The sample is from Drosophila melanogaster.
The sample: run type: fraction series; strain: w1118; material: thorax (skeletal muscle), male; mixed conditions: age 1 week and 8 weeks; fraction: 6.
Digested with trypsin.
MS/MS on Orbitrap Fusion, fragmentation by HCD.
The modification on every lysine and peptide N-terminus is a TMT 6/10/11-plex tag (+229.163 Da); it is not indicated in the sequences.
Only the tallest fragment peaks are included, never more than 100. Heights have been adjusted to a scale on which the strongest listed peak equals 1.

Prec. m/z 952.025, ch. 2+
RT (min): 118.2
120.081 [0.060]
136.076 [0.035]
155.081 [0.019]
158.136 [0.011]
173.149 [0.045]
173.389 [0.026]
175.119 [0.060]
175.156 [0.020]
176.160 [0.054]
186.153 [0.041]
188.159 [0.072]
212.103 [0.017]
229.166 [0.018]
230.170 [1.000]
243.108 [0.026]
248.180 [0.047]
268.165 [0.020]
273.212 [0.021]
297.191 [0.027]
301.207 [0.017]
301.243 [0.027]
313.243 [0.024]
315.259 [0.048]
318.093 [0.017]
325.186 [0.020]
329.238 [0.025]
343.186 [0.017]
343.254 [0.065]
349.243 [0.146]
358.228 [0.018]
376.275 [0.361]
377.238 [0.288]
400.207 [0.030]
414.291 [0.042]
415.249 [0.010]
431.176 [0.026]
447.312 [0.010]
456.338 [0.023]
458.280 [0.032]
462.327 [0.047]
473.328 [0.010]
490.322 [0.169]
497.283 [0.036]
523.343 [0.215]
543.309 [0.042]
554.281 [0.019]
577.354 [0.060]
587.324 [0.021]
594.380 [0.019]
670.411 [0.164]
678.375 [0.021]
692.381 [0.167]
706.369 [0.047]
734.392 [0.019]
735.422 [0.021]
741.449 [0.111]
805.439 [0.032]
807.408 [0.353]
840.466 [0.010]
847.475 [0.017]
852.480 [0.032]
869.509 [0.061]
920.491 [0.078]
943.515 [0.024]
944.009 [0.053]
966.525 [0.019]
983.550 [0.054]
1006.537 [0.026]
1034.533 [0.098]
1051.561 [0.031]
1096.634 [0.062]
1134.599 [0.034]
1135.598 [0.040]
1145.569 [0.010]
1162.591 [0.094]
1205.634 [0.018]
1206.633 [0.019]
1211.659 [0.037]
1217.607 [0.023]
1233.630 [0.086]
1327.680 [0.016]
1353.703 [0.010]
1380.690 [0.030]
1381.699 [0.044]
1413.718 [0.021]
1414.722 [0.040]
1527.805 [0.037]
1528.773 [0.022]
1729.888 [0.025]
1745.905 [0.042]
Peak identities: 376.28 [y1 +K]; 523.34 [y2 +F]; 670.41 [y3 +F]; 741.45 [y4 +A]; 869.51 [y5 +Q]; 983.55 [y6 +N]; 1096.63 [y7 +L]; 1211.66 [y8 +D]; 1413.72 [y10 +SD]; 377.24 [b1 +F]; 490.32 [b2 +L]; 577.35 [b3 +S]; 692.38 [b4 +D]; 807.41 [b5 +D]; 920.49 [b6 +L]; 1034.53 [b7 +N]; 1162.59 [b8 +Q]; 1233.63 [b9 +A]; 1380.69 [b10 +F]; 852.48 [y5-17]; 966.53 [y6-17]; 1145.57 [b8-17]; 349.24 [a1]; 462.33 [a2]; 1006.54 [a7]; 1134.60 [a8]; 1205.63 [a9]; 943.52 [precursor-17^2]; 243.11 [int. NQ]; 318.09 [int. SDD]; 431.18 [int. LSDD]; 120.08 [Imm-F]; 230.17 [tag ion]; 944.01 [precursor-17^2 iso1]; 1135.60 [a8 iso1]; 1206.63 [a9 iso1]; 1381.70 [b10 iso1]
Top hit: FLSDDLNQAFFK
Confidence in the match: 99%
PTMs: only the fixed ones; Monoisotopic mass: 1902.0293 Da; Explained intensity: 73%; Backbone bonds with an ion: 11 of 11; Taxon: Drosophila melanogaster; Measured neutral mass: 1902.035 Da